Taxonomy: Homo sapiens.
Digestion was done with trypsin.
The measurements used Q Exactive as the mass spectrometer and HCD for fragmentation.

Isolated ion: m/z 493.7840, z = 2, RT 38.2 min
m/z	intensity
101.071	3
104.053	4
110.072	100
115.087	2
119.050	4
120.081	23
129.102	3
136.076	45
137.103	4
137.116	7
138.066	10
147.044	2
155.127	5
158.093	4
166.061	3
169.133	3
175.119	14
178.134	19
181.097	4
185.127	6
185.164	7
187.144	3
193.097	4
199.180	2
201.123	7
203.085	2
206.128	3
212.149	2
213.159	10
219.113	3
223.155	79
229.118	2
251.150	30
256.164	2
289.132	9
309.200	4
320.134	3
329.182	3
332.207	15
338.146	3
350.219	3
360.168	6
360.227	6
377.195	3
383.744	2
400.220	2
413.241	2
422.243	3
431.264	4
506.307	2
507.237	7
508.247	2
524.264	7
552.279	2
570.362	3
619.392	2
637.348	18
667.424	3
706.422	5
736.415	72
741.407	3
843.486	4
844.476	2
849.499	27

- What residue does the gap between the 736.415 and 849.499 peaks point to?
  Difference 113.084, in line with leucine or isoleucine (L/I) (residue mass 113.084).

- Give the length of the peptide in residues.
  It contains 8 residues.

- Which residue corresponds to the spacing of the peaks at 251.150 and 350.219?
  Gap 99.069: valine (V), residue mass 99.068.

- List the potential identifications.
  HIVIFAMR
Match confidence: 99%
Could also be: none

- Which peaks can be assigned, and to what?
  immonium M 104.053, immonium H 110.072, immonium F 120.081, y1-NH3+ 158.093, y1+ 175.119, IV-CO internal 185.164, AM internal 203.085, IV internal 213.159, FA internal 219.113, a2+ 223.155, b2+ 251.150, y2-NH3+ 289.132, b3-H2O+ 332.207, b3+ 350.219, y3-NH3+ 360.168, VIF internal 360.227, y3+ 377.195, VIFA internal 431.264, y4-NH3+ 507.237, y4+ 524.264, y5+ 637.348, y6+ 736.415, y7+ 849.499

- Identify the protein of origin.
  Histone-lysine N-methyltransferase 2A (KMT2A, Q03164), residues 3925 to 3932.

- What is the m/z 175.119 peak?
  mz=175.119; ion=y1+; description=the last residue (R), charge 1+